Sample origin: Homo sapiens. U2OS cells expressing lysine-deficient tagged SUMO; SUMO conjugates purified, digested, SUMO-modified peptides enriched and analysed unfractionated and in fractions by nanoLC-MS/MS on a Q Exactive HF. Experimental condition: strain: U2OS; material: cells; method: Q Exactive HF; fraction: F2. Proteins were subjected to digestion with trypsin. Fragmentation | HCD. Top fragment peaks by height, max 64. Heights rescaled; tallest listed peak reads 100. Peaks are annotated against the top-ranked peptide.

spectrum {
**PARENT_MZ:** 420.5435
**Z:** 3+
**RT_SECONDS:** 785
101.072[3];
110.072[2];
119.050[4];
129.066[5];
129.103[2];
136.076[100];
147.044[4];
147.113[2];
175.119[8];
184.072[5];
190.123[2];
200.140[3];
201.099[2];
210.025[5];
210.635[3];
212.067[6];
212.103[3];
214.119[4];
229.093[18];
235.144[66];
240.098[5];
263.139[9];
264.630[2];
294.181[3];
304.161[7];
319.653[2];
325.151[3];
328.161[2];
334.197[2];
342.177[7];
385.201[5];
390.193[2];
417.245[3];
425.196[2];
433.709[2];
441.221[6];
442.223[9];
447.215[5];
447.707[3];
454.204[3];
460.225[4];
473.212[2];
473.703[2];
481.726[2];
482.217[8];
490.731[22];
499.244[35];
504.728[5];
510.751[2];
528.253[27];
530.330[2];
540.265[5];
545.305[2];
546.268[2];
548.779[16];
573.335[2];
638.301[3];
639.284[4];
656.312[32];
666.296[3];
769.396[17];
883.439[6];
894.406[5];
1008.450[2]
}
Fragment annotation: 175.119 y1 +R, 304.161 y2 +E, 441.221 y3 +H, 528.253 y4 +S, 264.630 y4++, 656.312 y5 +Q, 769.396 y6 +L, 385.201 y6++, 883.439 y7 +N, 442.223 y7++, 499.244 y8++ +N, 548.779 y9++ +V, 263.139 b2 +YV, 638.301 y5-H2O, 639.284 y5-NH3, 319.653 y5-H2O++, 433.709 y7-NH3++, 490.731 y8-NH3++, 540.265 y9-NH3++, 473.212 b4-H2O, 235.144 a2, 201.099 int. NN-CO, 214.119 int. VN, 229.093 int. NN, 328.161 int. VNN, 342.177 int. NNL, 101.072 Imm-Q, 110.072 Imm-H, 136.076 Imm-Y
Assignment: YVNNLQSHER
P(correct): 0.99
Modified residues: none
Calculated monoisotopic mass: 1258.6054 Da
Precursor error: +2.6 ppm
Share of listed intensity explained: 79%
Protein: Zinc finger protein 440 (ZNF440, Q8IYI8)
Protein's organism: Homo sapiens
Order taken from the database: none